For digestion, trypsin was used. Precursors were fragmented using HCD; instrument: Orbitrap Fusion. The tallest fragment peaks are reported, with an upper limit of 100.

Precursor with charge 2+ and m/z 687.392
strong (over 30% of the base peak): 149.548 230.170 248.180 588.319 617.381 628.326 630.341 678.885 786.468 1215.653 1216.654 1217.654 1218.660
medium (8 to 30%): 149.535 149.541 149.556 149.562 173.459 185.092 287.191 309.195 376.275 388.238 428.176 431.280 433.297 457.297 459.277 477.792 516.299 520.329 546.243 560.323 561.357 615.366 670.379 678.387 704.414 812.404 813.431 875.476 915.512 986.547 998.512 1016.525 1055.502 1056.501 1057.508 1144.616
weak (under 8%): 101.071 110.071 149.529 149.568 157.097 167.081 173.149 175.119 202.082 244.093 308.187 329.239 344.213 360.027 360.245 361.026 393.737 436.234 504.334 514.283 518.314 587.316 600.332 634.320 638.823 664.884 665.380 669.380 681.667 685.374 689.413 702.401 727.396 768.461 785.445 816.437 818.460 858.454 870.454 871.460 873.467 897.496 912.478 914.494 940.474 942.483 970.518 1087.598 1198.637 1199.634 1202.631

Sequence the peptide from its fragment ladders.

With m/z 687.392 and charge 2+, the precursor has a neutral mass of 1372.769 Da.

Reading from the C-terminal end, the y series starts at water plus a proton (19.018):
y1 376.275: +357.257 = K(+229.16)
y2 504.334: +128.059 = Q
y3 561.357: +57.023 = G
y4 689.413: +128.056 = Q
y5 786.468: +97.055 = P
y6 915.512: +129.044 = E
y7 986.547: +71.035 = A
y8 1087.598: +101.051 = T
From the last y ion up to MH+: 286.18 = G with the terminal +229.16

b ladder, starting at 1.007 for a proton, read from the N-terminus:
b1 287.191: +286.184 = G with the terminal +229.16
b2 388.238: +101.047 = T
b3 459.277: +71.039 = A
b4 588.319: +129.042 = E
b5 685.374: +97.055 = P
b6 813.431: +128.057 = Q
b7 870.454: +57.023 = G
b8 998.512: +128.058 = Q
What remains between the final b ion and the whole peptide (MH+, less water)? 357.25 = K(+229.16)

The spectrum matches (tmt)-GTAEPQGQK(tmt), whose calculated mass is 1372.772 Da.

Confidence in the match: confident, 99%
Fragment matches: immonium Q = 101.071; whole tag = 230.170; b1 = 287.191; a2 = 360.245; y1 = 376.275; b2 = 388.238; y5 2+ = 393.737; a3 = 431.280; b3 = 459.277; y2 = 504.334; a4 = 560.323; y3 = 561.357; b4 = 588.319; parent-H2O 2+ = 678.387; parent-NH3 2+ = 678.885; b5 = 685.374; y4 = 689.413; y5 = 786.468; b6 = 813.431; b7 = 870.454; y6-H2O = 897.496; y6 = 915.512; a8 = 970.518; y7 = 986.547; b8 = 998.512; y8 = 1087.598